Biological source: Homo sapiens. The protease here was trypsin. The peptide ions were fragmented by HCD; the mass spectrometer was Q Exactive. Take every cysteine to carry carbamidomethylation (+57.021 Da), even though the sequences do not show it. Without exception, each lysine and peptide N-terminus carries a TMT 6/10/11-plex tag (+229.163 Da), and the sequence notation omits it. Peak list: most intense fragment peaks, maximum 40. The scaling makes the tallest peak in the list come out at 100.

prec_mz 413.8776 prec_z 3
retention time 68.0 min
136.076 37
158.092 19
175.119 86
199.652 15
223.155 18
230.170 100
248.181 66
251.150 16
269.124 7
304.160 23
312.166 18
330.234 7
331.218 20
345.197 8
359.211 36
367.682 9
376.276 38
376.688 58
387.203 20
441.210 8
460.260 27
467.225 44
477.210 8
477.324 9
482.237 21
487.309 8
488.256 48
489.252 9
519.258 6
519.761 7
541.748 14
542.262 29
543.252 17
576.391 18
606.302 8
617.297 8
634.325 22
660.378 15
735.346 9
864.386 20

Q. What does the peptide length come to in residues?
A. Number of residues: 7.

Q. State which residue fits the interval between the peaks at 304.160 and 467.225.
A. Gap of 163.065 observed, consistent with residue mass 163.063 for tyrosine (Y).

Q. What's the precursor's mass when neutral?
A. 1238.611 Da, where the mass equals 3 times (m/z − 1.00728).

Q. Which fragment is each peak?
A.
m/z 136.076: imm Y
m/z 158.092: y_1-NH3+
m/z 175.119: y_1+
m/z 230.170: cleaved tag
m/z 304.160: y_2+
m/z 312.166: y_4++
m/z 331.218: a_1+
m/z 359.211: b_1+
m/z 367.682: y_5-H2O++
m/z 376.688: y_5++
m/z 387.203: b_4++
m/z 441.210: y_6++
m/z 460.260: a_2+
m/z 467.225: y_3+
m/z 488.256: b_2+
m/z 606.302: y_4-NH3+
m/z 617.297: b_3+
m/z 735.346: y_5-NH3+
m/z 864.386: y_6-NH3+

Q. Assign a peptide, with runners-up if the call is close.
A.
* EEERYER 0.99